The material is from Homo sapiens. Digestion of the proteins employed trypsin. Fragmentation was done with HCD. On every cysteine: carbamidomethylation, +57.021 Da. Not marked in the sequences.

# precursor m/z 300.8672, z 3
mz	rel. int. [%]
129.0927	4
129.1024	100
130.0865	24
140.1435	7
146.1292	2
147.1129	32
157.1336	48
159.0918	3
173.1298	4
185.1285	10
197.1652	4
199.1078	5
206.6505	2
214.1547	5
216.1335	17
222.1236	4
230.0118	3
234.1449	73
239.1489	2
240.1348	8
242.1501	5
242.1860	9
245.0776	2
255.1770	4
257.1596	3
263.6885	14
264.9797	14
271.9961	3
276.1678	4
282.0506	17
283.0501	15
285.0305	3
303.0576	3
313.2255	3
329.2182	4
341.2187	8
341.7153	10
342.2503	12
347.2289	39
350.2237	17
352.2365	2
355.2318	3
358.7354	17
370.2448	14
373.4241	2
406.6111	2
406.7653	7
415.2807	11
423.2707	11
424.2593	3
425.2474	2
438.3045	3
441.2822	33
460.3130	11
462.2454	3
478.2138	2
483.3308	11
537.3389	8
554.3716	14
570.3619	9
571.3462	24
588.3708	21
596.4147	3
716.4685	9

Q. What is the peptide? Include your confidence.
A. ALKQILSK
Assignment confidence: 99%

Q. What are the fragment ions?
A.
y1 +K: 147.11
y2 +S: 234.14
y3 +L: 347.23
y4 +I: 460.31
y5 +Q: 588.37
y6 +K: 716.47
y6 2+: 358.74
y7 2+ +L: 415.28
b2 +AL: 185.13
b3 +K: 313.23
b4 +Q: 441.28
b5 +I: 554.37
y1-H2O: 129.10
y1-NH3: 130.09
y2-H2O: 216.13
y3-H2O: 329.22
y5-H2O: 570.36
y5-NH3: 571.35
y6-NH3 2+: 350.22
y7-NH3 2+: 406.77
b4-H2O: 423.27
b4-NH3: 424.26
b5-NH3: 537.34
a2: 157.13
internal QI-CO: 214.15
internal QI: 242.15
internal LK: 242.19
internal KQ: 257.16
internal QIL: 355.23
internal LKQ: 370.24
internal LKQI: 483.33

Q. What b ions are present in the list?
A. b2, b3, b4 and b5.

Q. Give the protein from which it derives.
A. Programmed cell death protein 10 (PDCD10, Q9BUL8), residues 109 to 116.

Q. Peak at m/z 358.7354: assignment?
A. m/z: 358.7354 | Ion: y6 2+ | Description: the last 6 residues (KQILSK), charge 2+